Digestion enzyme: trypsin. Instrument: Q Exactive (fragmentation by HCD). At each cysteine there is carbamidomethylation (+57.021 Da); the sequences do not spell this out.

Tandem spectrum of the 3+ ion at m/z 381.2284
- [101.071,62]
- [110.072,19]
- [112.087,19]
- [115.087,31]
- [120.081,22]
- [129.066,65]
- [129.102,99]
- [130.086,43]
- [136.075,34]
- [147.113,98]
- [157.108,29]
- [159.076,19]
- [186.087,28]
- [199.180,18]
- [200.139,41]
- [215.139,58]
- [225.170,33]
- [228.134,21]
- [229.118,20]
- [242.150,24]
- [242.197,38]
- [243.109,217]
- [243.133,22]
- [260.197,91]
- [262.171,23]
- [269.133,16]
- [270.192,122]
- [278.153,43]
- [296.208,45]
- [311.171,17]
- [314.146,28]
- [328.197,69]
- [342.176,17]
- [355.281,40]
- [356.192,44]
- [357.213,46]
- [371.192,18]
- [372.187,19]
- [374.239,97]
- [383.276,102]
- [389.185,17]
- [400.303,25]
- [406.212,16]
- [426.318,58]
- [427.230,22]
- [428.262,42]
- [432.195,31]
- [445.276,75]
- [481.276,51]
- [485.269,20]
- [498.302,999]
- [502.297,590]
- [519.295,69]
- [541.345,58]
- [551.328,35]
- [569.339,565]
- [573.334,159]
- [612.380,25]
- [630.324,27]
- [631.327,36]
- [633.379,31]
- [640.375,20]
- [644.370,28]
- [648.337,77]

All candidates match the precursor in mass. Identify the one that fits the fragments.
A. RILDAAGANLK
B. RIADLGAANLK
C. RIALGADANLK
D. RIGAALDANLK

Chosen: A (RILDAAGANLK).

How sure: 99%
Explained peaks: 498.302 b4, 502.297 y5, 569.339 b5, 243.109 internal GAN, 573.334 y6, 270.192 b2, 383.276 b3, 129.102 y1-H2O, 147.113 y1, 374.239 y3, 260.197 y2, 445.276 y4, 129.066 internal AG, 101.071 internal AG-CO, 541.345 a5, 481.276 b4-NH3, 357.213 y3-NH3, 356.192 internal GANL, 130.086 y1-NH3, 200.139 internal NL-CO, 355.281 a3, 242.197 a2, 551.328 b5-H2O, 186.087 internal AN, 314.146 internal AGAN, 644.370 y7, 612.380 a6, 228.134 internal NL, 229.118 internal LD, 485.269 y5-NH3, 640.375 b6, 112.087 Imm-R-NH3, 371.192 internal LDAA